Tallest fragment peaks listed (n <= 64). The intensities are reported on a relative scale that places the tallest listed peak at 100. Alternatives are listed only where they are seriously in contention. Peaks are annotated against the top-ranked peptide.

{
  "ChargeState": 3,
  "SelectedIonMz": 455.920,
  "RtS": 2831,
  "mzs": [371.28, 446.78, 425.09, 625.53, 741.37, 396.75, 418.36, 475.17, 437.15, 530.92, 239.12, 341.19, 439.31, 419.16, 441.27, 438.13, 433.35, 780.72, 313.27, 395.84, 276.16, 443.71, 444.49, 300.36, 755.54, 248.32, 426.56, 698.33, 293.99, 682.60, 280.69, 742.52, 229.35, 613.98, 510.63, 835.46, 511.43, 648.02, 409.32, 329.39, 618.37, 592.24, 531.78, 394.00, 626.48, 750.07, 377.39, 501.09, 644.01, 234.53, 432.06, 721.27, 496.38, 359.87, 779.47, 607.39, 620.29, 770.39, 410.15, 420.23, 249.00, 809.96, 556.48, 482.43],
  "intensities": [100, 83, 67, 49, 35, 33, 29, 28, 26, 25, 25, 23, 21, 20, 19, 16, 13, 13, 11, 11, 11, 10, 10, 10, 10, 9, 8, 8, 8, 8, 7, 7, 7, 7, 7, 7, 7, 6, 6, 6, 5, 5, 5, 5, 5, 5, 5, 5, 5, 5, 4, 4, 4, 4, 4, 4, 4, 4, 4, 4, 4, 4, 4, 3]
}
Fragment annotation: {"276.16": "y2 +EK", "741.37": "y7", "371.28": "y7^2", "648.02": "y14^2", "425.09": "b6", "313.27": "b8^2 +AE", "835.46": "b10 +PL", "475.17": "b11^2 +L", "418.36": "b10^2 or y4", "742.52": "y7 13C"}
Interpretation: AGGPAAAEPLLAAEK (prob. 99%)
Calculated mass: 1364.7300 Da
Backbone bonds with an ion: 6 of 14
Source protein: Vesicle transport protein SFT2C (SFT2D3, Q587I9)
Residues: 17-31
Organism: Homo sapiens
Observed mass: 1364.738 Da

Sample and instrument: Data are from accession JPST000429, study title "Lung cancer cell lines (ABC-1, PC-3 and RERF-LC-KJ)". The biological material was derived from Homo sapiens. The sample: strain: ABC-1; material: cells; health: lung adenocarcinoma. Protein digestion was performed with trypsin. The fragmentation method was CID, and the measurements were made on LTQ Orbitrap. Fragment tolerance: 0.5 m/z.